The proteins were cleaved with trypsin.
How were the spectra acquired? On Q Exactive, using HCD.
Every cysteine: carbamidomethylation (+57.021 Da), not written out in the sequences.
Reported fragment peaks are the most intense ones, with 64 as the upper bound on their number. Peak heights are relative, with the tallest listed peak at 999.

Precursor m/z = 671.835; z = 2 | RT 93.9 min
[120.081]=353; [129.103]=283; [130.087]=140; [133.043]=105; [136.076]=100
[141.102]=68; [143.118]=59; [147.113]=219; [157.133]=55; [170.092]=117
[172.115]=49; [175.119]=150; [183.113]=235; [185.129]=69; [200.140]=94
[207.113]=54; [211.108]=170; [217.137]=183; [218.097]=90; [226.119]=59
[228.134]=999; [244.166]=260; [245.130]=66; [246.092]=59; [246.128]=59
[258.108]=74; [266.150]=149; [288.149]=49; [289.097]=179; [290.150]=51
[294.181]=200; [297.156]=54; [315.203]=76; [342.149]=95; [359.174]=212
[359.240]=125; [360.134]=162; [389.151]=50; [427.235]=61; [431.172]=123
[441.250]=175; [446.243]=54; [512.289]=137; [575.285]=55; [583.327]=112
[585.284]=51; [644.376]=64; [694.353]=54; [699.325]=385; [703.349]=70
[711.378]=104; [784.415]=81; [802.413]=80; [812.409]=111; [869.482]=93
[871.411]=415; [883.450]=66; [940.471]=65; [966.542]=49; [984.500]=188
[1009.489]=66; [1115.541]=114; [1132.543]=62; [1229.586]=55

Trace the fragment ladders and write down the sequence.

Precursor: m/z 671.835; charge: 2+; neutral mass: 1341.655 Da.

y series from the C-terminal end, starting value H2O + H+ (19.018):
y1 147.113: +128.095 = K
y2 294.181: +147.068 = F
y3 441.250: +147.069 = F
y4 512.289: +71.039 = A
y5 583.327: +71.038 = A
y6 711.378: +128.051 = Q
y7 871.411: +160.033 = C(+57.02)
y8 984.500: +113.089 = L/I
y9 1115.541: +131.041 = M
y10 1229.586: +114.045 = N
Interval from the last y ion to the full peptide (MH+): 113.08 = L/I

b ions: N-terminus first, starting mass one proton (1.007):
b2 228.134: +227.127 = a gap (could be A + R, or L/I + N, or Q + V, in either order)
b3 359.174: +131.040 = M

Record: peptide INMICQAAFFK, matched; mass 1341.657 Da, calculated. Telling L from I takes more than these masses.

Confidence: near certain
Ions assigned: 147.113: y1, 294.181: y2, 441.250: y3, 512.289: y4, 583.327: y5, 711.378: y6, 871.411: y7, 984.500: y8, 1115.541: y9, 1229.586: y10, 228.134: b2, 359.174: b3, 129.103: y1-H2O, 130.087: y1-NH3, 694.353: y6-NH3, 211.108: b2-NH3, 342.149: b3-NH3, 200.140: a2, 217.137: internal-MI-CO, 218.097: internal-NM-CO, 245.130: internal-MI, 246.092: internal-NM, 289.097: internal-CQ, 290.150: internal-AAF, 360.134: internal-CQA, 431.172: internal-CQAA, 120.081: imm. F, 133.043: imm. C(cam)